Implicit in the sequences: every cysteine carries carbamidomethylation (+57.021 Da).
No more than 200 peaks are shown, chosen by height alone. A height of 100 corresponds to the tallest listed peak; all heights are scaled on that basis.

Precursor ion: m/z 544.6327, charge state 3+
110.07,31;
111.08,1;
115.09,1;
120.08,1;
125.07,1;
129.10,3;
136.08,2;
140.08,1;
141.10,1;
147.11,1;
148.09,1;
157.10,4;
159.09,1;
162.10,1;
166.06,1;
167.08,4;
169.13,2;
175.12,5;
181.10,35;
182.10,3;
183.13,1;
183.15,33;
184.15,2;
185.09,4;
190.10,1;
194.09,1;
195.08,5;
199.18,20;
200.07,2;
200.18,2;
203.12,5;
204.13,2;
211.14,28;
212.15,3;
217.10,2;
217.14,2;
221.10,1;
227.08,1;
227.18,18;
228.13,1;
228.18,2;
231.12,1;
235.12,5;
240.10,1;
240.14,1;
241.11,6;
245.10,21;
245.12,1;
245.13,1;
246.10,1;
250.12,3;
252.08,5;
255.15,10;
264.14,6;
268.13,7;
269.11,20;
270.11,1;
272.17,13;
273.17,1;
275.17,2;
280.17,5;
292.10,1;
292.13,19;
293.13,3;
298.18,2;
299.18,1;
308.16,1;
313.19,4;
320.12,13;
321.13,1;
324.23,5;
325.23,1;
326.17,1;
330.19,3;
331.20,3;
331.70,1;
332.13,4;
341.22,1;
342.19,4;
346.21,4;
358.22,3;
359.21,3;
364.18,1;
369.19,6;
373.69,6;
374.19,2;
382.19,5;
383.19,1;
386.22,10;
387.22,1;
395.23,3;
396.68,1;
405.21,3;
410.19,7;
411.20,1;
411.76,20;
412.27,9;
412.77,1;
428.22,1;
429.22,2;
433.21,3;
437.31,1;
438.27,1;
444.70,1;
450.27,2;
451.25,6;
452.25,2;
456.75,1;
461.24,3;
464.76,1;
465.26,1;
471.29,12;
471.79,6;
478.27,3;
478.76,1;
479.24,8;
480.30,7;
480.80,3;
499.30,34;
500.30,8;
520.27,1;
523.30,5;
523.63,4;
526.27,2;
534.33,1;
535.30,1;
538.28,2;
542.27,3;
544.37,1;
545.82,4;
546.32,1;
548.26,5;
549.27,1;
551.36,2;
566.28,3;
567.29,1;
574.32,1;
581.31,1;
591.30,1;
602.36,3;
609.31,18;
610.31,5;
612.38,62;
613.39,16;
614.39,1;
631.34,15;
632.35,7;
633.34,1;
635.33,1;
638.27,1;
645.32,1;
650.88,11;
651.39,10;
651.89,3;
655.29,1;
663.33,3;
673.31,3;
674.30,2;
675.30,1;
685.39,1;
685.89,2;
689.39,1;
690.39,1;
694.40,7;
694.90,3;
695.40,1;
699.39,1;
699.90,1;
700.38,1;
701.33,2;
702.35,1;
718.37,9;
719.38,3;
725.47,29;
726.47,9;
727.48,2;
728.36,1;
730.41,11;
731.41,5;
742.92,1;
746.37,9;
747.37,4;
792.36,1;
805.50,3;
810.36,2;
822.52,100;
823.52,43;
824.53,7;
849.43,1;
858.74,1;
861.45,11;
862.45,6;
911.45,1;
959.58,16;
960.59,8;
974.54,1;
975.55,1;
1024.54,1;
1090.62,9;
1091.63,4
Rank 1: M[Oxidation]PSPIMHPLILNPR, 99%
Modifications: oxidation on M1
Elemental formula: C73H122N20O18S2
Theoretical neutral mass: 1630.8687 Da
Error: +4.6 ppm
Intensity explained: 75%
Bond coverage: 13 of 13
Organism: Homo sapiens
Precursor neutral mass: 1630.876 Da
Order taken from the database: none
Assignments: y7 = 822.52, y5 = 612.38, y7 isotope = 823.52, b2-CH4SO = 181.10, y4 = 499.30, int. PI-CO = 183.15, Imm-H = 110.07, y6 = 725.47, int. PI = 211.14, b2 = 245.10, int. MH = 269.11, int. LI-CO = 199.18, y7^2+ = 411.76, int. LI = 227.18, b6-CH4SO = 609.31, y8 = 959.58, y5 isotope = 613.39, y2 = 272.17, y11^2+ = 650.88, y2-NH3 = 255.15, y11^2+ isotope = 651.39, y3 = 386.22, b7-CH4SO = 746.37, y9 = 1090.62, y6 isotope = 726.47, y7^2+ isotope = 412.27, int. PIMH = 479.24, y4 isotope = 500.30, y8 isotope = 960.59, b3-CH4SO = 268.13, y8^2+ = 480.30, y7 2nd isotope = 824.53, y12^2+ = 694.40, y3-NH3 = 369.19, int. MH-CO = 241.11, int. PLI = 324.23, int. SPI-H2O = 280.17, b6-CH4SO isotope = 610.31, prec-CH4SO^3+ = 523.30, y1 = 175.12, int. HP = 235.12, int. IMH = 382.19, prec-CH4SO^3+ isotope = 523.63, b3 = 332.13, y9 isotope = 1091.63, int. PIM = 342.19, int. PS-H2O = 167.08, b7-CH4SO isotope = 747.37, int. PS-CO = 157.10, int. PS = 185.09, b5 = 542.27, int. PSPIMH = 663.33, y11^2+ 2nd isotope = 651.89, b6 = 673.31, b5-CH4SO = 478.27, y12^2+ isotope = 694.90, y8^2+ isotope = 480.80, b2-CH4SO isotope = 182.10, y7-NH3 = 805.50, int. PSPI = 395.23, y10^2+ = 602.36, int. PI isotope = 212.15, int. LI isotope = 228.18, int. SPI = 298.18, a2 = 217.10, int. PI-CO isotope = 184.15, int. IM-CO = 217.14, int. PLILN = 551.36, int. LI-CO isotope = 200.18, b7 = 810.36, y6 2nd isotope = 727.48, int. SPIM = 429.22, y12-H2O^2+ isotope = 685.89, int. PSPIM = 526.27, y12-H2O^2+ = 685.39, b6-H2O = 655.29, y13^2+ = 742.92, int. MH isotope = 270.11, y3 isotope = 387.22, int. IM = 245.13, int. IMH isotope = 383.19, y2 isotope = 273.17, int. PLIL = 437.31, y5 2nd isotope = 614.39, b2-H2O = 227.08, b7-H2O = 792.36, b2 isotope = 246.10, b7-H2O^2+ = 396.68, int. ILNP = 438.27, y7^2+ 2nd isotope = 412.77, int. PLI isotope = 325.23, int. ILN = 341.22, int. LN = 228.13, b10^2+ = 567.29, y12^2+ 2nd isotope = 695.40, Imm-H isotope = 111.08

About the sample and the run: This one is from Homo sapiens. For these spectra the fragmentation method was HCD.